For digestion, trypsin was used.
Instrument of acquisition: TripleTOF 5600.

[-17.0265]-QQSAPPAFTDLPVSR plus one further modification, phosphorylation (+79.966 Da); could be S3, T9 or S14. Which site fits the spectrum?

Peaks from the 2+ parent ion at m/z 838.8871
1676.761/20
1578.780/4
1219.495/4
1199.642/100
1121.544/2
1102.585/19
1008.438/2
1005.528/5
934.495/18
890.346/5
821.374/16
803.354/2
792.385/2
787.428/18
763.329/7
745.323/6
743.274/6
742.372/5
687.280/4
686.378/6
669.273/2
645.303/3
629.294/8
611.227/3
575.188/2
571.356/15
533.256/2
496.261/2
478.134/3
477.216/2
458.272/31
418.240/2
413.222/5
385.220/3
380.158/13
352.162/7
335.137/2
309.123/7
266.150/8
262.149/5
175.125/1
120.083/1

The evidence from y(7) at 787.428, y(10) at 1102.585 and y(11) at 1199.642 fits S3 and not T9. Fits S3, not S14: y(4) at 458.272, y(10) at 1102.585 and y(11) at 1199.642. The location is S3: [-17.0265]-QQS[+79.9663]APPAFTDLPVSR.

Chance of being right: 0.99
Ion assignments: {"imm(F)": 120.083, "y(2)": 262.149, "internal APP": 266.150, "b(3)-H3PO4": 309.123, "b(4)-H3PO4": 380.158, "y(7)-H2O++": 385.220, "y(4)": 458.272, "b(5)-H3PO4": 477.216, "b(4)": 478.134, "y(5)": 571.356, "b(5)": 575.188, "internal PPAFTD": 629.294, "b(7)-H3PO4": 645.303, "y(6)": 686.378, "b(7)": 743.274, "y(7)": 787.428, "b(8)": 890.346, "y(8)": 934.495, "y(9)": 1005.528, "b(10)-H3PO4": 1008.438, "y(10)": 1102.585, "b(11)-H3PO4": 1121.544, "y(11)": 1199.642, "b(11)": 1219.495, "precursor": 1676.761}